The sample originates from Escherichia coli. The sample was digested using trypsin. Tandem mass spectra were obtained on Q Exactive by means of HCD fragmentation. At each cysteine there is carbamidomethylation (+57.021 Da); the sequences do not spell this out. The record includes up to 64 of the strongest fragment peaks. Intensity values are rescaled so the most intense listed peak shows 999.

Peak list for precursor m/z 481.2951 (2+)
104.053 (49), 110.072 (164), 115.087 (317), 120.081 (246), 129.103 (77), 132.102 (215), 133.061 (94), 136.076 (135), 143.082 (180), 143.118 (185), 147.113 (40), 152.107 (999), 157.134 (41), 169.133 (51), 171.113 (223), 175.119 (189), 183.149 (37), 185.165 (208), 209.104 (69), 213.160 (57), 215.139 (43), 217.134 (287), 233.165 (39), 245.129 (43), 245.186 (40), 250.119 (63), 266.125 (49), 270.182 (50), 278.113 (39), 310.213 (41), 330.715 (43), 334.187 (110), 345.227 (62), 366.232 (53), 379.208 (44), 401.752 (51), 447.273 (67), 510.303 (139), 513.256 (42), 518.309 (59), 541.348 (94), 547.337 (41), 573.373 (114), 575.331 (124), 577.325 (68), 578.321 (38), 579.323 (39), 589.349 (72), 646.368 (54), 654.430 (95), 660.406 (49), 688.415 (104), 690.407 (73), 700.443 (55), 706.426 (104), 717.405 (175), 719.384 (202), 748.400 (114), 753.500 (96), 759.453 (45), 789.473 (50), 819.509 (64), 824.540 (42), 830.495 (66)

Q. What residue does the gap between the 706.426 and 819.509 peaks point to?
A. A residue mass of 113.084, that of leucine or isoleucine (L/I), matches the observed gap of 113.083.

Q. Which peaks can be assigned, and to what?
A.
immonium H	110.072
a2	115.087
y1	132.102
b2	143.082
y2	245.186
int(HAG)	266.125
int(HAGL)	379.208
int(LK[Crotonyl]H)	447.273
y5	510.303
int(ALK[Crotonyl]H)	518.309
b5	589.349
y6	706.426
b7	717.405
y7	819.509
b8	830.495

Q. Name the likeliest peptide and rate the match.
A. AALK[Crotonyl]HAGLL (0.99)

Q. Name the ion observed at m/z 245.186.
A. The peak at m/z 245.186 is assigned to y2, which represents the last 2 residues (LL), charge 1+.

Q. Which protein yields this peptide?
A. 4-hydroxy-tetrahydrodipicolinate synthase (dapA, P63944), residues 284 to 292.

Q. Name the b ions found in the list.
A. b2, b5, b7 and b8.

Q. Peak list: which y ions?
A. y1, y2, y5, y6 and y7.